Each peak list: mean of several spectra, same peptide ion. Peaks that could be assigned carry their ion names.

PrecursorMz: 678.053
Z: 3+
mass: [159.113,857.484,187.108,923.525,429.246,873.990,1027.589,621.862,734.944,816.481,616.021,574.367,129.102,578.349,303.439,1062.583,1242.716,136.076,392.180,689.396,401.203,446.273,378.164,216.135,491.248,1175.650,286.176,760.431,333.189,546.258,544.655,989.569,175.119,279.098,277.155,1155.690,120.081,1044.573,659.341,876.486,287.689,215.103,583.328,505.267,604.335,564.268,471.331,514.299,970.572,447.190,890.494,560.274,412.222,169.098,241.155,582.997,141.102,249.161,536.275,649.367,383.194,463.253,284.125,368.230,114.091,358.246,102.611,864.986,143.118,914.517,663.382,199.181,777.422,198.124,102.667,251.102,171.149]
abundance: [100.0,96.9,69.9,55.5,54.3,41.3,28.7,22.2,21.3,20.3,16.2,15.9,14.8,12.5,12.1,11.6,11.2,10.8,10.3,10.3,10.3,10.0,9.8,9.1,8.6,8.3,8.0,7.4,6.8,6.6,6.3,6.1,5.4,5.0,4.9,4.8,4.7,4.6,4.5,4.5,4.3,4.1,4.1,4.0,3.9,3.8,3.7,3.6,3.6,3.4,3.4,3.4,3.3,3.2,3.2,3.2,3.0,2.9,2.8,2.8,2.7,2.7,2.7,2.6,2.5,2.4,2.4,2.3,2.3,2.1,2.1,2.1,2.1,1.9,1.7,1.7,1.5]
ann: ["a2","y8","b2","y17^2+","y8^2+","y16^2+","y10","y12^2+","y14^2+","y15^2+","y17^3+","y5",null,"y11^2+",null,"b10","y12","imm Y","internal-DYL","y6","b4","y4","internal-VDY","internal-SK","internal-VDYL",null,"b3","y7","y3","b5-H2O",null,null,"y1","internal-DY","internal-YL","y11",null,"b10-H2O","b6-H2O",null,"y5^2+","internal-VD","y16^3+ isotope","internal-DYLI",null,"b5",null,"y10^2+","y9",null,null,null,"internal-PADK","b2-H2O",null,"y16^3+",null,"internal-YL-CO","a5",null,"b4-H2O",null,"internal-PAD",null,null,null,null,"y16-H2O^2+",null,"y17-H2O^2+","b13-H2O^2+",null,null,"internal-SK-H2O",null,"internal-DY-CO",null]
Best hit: SVVDYLISKGIPADKISAR [firm]
Share of listed intensity explained: 88% | Protein: Outer membrane protein A (ompA, P0A910)

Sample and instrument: Taxonomy: Escherichia coli. Fragmentation by HCD.